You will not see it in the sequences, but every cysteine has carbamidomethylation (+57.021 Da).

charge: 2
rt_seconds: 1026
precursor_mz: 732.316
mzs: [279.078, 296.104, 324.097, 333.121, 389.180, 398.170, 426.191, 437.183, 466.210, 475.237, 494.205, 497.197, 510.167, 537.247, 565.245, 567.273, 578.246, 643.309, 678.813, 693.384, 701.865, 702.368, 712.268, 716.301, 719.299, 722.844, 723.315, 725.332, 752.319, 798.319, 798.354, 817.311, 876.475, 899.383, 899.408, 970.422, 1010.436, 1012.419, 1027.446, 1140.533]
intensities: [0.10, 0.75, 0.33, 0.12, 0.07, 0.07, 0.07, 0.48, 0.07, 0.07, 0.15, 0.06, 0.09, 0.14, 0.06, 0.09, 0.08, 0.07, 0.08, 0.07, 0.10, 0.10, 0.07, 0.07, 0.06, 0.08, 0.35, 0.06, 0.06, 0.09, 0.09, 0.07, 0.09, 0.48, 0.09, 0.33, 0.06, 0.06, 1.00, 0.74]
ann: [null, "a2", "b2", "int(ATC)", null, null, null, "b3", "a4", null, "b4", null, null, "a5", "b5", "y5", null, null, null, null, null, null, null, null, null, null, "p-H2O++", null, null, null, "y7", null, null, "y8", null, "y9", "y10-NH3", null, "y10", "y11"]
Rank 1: CYLGATCAYDAAK
How sure: high
Elemental formula: C62H94N16O21S2
Calculated mass: 1462.6221 Da
Share of listed intensity explained: 74%
Bonds covered: 6 of 12
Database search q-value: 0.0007
Source protein: Gem-associated protein 5 (GEMIN5, Q8TEQ6)
Position in protein: 1045-1057
Observed mass: 1462.617 Da

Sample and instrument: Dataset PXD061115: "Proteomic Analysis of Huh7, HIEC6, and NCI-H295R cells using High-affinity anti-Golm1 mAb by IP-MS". Organism of origin: Homo sapiens. Cell lysates immunoprecipitated with anti-Golm1 mAb or IgG on beads, eluted, digested for proteomics; LC-MS/MS on Bruker timsTOF. Sample conditions: strain: HIEC-6; treatment: anti-Golm1 (GP73) antibody pull-down; extract: immunoprecipitation. Digest: trypsin. These spectra were measured on Bruker Daltonics timsTOF series.